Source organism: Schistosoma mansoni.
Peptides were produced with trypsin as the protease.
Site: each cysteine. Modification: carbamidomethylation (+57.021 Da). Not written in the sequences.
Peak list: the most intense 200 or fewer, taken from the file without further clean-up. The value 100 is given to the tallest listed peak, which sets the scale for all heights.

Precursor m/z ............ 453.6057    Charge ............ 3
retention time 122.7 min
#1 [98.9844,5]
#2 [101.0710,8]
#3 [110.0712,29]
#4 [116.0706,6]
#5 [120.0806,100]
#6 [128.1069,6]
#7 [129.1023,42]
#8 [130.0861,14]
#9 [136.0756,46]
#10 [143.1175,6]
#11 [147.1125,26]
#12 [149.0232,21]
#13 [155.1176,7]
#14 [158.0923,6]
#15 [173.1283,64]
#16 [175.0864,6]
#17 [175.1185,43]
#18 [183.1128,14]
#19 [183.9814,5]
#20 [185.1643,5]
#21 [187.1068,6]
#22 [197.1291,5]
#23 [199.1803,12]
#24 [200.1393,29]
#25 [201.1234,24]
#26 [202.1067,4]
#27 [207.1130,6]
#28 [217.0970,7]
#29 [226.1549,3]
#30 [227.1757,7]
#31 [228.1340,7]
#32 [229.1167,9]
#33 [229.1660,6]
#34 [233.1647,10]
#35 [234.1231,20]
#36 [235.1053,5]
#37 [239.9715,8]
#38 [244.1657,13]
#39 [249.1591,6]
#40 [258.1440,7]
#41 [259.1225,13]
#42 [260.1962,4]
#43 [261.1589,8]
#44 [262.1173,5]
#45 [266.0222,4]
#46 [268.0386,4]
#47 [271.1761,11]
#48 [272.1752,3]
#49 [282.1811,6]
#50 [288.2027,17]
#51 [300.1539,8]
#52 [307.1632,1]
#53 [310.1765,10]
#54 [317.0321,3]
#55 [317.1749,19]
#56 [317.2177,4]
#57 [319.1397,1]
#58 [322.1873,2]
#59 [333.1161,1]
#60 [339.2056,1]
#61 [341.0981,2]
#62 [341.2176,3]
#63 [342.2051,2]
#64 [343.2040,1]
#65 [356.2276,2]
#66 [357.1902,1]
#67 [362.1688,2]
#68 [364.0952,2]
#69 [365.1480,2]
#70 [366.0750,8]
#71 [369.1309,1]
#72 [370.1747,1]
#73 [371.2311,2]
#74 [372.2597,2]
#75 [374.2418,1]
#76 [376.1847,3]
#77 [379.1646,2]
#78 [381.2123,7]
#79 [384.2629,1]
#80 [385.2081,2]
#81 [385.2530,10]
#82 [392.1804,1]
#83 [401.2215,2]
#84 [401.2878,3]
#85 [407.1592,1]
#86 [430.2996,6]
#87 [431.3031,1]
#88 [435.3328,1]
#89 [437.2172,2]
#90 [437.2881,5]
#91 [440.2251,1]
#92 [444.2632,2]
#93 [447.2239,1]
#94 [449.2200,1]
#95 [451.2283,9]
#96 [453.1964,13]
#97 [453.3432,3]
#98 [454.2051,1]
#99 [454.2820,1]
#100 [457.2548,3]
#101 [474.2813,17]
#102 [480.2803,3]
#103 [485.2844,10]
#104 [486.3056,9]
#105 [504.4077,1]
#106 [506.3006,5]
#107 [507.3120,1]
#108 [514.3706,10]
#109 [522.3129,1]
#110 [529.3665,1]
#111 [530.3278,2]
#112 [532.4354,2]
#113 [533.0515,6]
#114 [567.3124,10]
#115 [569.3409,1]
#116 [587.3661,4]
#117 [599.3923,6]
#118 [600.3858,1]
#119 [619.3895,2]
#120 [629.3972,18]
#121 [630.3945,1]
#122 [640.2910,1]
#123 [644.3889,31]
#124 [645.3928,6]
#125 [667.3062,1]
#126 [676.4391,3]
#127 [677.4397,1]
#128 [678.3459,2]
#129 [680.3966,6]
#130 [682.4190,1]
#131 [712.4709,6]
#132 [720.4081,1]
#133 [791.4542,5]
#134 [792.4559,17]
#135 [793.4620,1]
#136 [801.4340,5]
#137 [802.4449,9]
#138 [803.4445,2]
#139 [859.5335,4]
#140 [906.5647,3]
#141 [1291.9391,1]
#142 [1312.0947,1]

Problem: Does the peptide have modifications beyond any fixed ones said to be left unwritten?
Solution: Negative.

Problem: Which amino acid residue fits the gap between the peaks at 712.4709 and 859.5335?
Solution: The gap is 147.0626, which matches phenylalanine (F), residue mass 147.0684.

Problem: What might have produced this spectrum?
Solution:
#1 SIADIFLINKPK 0.99

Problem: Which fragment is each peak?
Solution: 120.08 -> imm. F; 173.13 -> a2; 129.10 -> y1-H2O; 147.11 -> y1; 201.12 -> b2; 130.09 -> y1-NH3; 183.11 -> b2-H2O; 244.17 -> y2; 486.31 -> y4; 300.15 -> IAD internal; 712.47 -> y6; 599.39 -> y5; 859.53 -> y7; 341.22 -> LIN internal; 226.15 -> y2-H2O; 376.18 -> DIF internal; 356.23 -> INK internal; 372.26 -> y3; 374.24 -> IFL internal; 447.22 -> ADIF internal